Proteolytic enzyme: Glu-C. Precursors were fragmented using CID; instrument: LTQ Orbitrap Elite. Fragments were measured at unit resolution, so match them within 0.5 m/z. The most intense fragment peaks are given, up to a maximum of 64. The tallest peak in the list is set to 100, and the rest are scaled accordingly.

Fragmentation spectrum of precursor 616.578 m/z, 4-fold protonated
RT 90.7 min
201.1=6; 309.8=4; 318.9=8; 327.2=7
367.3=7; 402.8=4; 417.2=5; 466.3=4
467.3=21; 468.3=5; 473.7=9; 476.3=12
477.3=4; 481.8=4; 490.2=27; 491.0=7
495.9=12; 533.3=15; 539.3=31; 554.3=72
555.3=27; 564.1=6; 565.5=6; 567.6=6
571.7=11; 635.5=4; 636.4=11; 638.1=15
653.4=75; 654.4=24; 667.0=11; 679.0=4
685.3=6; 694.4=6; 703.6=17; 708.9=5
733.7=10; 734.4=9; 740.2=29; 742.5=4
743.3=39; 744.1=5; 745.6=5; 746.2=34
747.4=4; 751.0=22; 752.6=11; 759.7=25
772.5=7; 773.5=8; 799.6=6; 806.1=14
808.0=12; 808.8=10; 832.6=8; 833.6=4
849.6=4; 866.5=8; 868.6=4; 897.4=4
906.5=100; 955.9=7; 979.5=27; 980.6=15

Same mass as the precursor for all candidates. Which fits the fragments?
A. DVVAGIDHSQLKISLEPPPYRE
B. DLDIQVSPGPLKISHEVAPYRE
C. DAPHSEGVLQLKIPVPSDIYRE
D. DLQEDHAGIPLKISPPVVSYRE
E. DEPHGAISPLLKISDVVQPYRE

DLQEDHAGIPLKISPPVVSYRE (D). Matched b and y fragment ions: 5 for A, 8 for B, 11 for C, 25 for D and 6 for E.

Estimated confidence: 99%
Annotated peaks:
327.2,y5^2
467.3,y3
473.7,y8^2
495.9,y13^3
554.3,y4
555.3,y4 iso1
571.7,b16^3
636.4,y5-NH3
638.1,y11^2
653.4,y5
654.4,y5 iso1
694.4,y12^2
743.3,y13^2
746.2,y20^3
752.6,y6
759.7,b14^2
808.0,b15^2
832.6,y7-NH3
833.6,y7-NH3 iso1
849.6,y7
866.5,b8
906.5,b17^2
979.5,b9
980.6,b9 iso1